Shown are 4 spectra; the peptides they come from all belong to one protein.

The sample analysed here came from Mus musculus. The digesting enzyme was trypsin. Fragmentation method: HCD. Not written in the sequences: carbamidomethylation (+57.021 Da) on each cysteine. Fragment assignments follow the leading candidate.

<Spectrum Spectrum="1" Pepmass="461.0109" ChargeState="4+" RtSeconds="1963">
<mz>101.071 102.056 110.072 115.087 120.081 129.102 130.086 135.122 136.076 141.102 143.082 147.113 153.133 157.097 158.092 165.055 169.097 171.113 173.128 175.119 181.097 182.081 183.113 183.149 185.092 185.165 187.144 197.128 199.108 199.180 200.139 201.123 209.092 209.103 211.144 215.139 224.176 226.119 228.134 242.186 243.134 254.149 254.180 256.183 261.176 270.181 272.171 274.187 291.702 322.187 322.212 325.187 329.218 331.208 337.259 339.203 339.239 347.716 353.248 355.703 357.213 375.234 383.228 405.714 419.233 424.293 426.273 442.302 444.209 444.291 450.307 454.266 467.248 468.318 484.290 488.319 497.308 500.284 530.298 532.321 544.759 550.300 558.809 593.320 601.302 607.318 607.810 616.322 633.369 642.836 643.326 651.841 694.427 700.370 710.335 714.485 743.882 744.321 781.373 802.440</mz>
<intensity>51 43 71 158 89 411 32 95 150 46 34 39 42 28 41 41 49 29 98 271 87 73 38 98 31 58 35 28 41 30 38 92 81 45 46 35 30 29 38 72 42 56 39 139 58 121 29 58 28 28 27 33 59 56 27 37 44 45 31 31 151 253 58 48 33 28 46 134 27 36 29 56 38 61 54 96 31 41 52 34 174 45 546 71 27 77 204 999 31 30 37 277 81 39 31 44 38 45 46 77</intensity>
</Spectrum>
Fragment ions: 175.119 is y1 +R; 274.187 is y2 +V; 375.234 is y3 +T; 488.319 is y4 +I; 802.440 is y7 +GQE; 530.298 is y9^2+ +TR; 558.809 is y10^2+ +G; 616.322 is y11^2+ +D; 651.841 is y12^2+ +A; 700.370 is y13^2+ +P; 467.248 is y13^3+; 743.882 is y14^2+ +S; 242.186 is b2 +LK; 442.302 is b4 +LS; 270.181 is b5^2+ +P; 158.092 is y1-17; 550.300 is y10-17^2+; 607.318 is y11-18^2+; 607.810 is y11-17^2+; 642.836 is y12-18^2+; 643.326 is y12-17^2+; 224.176 is b2-18; 337.259 is b3-18; 424.293 is b4-18; 261.176 is b5-18^2+; 141.102 is internal PA-28; 157.097 is internal SP-28; 169.097 is internal PA; 173.128 is internal LS-28; 183.113 is internal LS-18; 185.092 is internal SP; 187.144 is internal IT-28; 197.128 is internal IT-18; 201.123 is internal LS; 215.139 is internal IT; 243.134 is internal EI; 329.218 is internal KLS; 426.273 is internal KLSP; 101.071 is Q immonium; 102.056 is E immonium
ID: LKLSPADGTRGQEITVR [0.99]

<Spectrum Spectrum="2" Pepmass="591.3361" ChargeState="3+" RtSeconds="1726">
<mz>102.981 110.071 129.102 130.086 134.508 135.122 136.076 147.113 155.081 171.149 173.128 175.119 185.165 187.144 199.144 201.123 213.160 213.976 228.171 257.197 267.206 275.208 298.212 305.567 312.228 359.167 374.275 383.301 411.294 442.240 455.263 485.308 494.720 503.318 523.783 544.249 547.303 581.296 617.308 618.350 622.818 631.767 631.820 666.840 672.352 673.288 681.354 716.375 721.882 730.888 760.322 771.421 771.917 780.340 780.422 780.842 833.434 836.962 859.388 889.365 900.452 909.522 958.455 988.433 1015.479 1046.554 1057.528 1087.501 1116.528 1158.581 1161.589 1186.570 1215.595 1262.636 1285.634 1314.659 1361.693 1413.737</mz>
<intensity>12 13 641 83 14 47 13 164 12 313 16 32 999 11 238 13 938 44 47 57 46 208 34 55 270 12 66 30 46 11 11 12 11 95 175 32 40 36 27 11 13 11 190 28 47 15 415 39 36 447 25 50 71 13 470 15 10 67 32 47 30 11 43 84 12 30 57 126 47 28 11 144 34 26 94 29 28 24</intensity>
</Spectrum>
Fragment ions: 147.113 is y1 +K; 275.208 is y2 +K; 374.275 is y3 +V; 503.318 is y4 +E; 618.350 is y5 +D; 833.434 is y7 +SQ; 1046.554 is y9 +GR; 523.783 is y9^2+; 1161.589 is y10 +D; 581.296 is y10^2+; 1262.636 is y11 +T; 631.820 is y11^2+; 1361.693 is y12 +V; 681.354 is y12^2+; 730.888 is y13^2+ +V; 780.422 is y14^2+ +V; 836.962 is y15^2+ +L; 213.160 is b2 +VL; 312.228 is b3 +V; 411.294 is b4 +V; 129.102 is y1-18; 130.086 is y1-17; 257.197 is y2-18; 485.308 is y4-18; 622.818 is y11-18^2+; 672.352 is y12-18^2+; 721.882 is y13-18^2+; 771.421 is y14-18^2+; 771.917 is y14-17^2+; 185.165 is a2; 383.301 is a4; 171.149 is internal VV-28; 173.128 is internal VT-28; 199.144 is internal VV; 201.123 is internal VT; 228.171 is internal VK; 298.212 is internal VVV
ID: VLVVVTDGRSQDEVKK [0.99]

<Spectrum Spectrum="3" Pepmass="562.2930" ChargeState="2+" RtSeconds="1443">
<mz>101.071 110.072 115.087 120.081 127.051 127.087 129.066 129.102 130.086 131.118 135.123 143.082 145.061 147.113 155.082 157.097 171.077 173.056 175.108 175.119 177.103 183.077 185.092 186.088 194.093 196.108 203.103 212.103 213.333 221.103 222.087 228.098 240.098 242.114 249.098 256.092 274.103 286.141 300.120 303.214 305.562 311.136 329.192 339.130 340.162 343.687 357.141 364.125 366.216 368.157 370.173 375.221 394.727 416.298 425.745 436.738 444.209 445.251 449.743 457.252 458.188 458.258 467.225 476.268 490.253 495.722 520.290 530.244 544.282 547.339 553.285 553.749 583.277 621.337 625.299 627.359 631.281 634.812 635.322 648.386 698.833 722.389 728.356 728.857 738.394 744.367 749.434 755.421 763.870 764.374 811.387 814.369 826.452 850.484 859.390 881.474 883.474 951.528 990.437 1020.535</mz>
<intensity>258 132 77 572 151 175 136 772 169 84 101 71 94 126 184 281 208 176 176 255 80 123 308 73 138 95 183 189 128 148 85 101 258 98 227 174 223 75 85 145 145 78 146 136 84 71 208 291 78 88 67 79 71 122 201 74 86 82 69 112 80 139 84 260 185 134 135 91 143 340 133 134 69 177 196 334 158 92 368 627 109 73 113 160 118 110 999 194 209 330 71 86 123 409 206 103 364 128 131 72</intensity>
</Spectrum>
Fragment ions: 147.113 is y1 +K; 303.214 is y2 +R; 416.298 is y3 +L; 547.339 is y4 +M; 648.386 is y5 +T; 749.434 is y6 +T; 375.221 is y6^2+; 850.484 is y7 +T; 425.745 is y7^2+; 951.528 is y8 +T; 476.268 is y8^2+; 173.056 is b2 +GD; 274.103 is b3 +T; 129.102 is y1-18; 130.086 is y1-17; 366.216 is y6-18^2+; 256.092 is b3-18; 357.141 is b4-18; 458.188 is b5-18; 145.061 is a2; 553.285 is precursor-18^2+
ID: GDTTTTMLRK [0.99]

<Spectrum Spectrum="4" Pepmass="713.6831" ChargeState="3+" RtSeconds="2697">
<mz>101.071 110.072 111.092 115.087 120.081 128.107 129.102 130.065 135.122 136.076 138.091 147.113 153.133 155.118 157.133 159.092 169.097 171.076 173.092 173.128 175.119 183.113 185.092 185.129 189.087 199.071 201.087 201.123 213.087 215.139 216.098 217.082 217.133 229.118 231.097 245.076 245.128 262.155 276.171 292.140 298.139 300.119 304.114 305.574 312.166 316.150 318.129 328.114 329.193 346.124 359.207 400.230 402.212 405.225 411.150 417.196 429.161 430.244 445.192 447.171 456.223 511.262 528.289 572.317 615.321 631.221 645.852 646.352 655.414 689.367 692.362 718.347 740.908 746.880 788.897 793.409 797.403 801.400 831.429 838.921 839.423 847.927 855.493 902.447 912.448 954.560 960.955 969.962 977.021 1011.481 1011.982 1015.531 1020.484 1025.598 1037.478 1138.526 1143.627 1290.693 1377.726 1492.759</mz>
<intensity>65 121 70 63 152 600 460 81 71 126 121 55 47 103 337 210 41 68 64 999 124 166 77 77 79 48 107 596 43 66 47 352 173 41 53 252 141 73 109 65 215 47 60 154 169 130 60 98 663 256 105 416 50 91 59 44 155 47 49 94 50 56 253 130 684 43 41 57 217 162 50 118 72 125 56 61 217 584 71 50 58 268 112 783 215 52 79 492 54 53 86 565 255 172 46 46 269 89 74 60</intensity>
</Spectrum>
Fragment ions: 175.119 is y1 +R; 329.193 is y3 +PG; 400.230 is y4 +A; 528.289 is y5 +Q; 615.321 is y6 +S; 801.400 is y7 +W; 902.447 is y8 +T; 1015.531 is y9 +L; 1143.627 is y10 +K; 572.317 is y10^2+; 1290.693 is y11 +F; 645.852 is y11^2+; 1377.726 is y12 +S; 689.367 is y12^2+; 1492.759 is y13 +D; 746.880 is y13^2+; 797.403 is y14^2+ +T; 847.927 is y15^2+ +T; 912.448 is y16^2+ +E; 969.962 is y17^2+ +D; 1020.484 is y18^2+ +T; 201.123 is b2 +VT; 316.150 is b3 +D; 445.192 is b4 +E; 312.166 is y3-17; 511.262 is y5-17; 788.897 is y14-17^2+; 838.921 is y15-18^2+; 839.423 is y15-17^2+; 960.955 is y17-18^2+; 1011.481 is y18-18^2+; 1011.982 is y18-17^2+; 183.113 is b2-18; 298.139 is b3-18; 173.128 is a2; 417.196 is a4; 169.097 is internal AP; 189.087 is internal TD-28; 199.071 is internal TD-18; 213.087 is internal ET-18; 215.139 is internal LT; 216.098 is internal SQ; 217.082 is internal TD; 231.097 is internal ET; 245.076 is internal DE; 276.171 is internal FK; 300.119 is internal TTD-18; 304.114 is internal TDS; 318.129 is internal TTD; 328.114 is internal TDE-18; 346.124 is internal TDE; 447.171 is internal TDET; 101.071 is Q immonium; 120.081 is F immonium; 159.092 is W immonium; 646.352 is y11^2+ M+1
ID: VTDETTDSFKLTWSQAPGR [0.99]

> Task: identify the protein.
Collagen alpha-1(XII) chain (Col12a1, Q60847).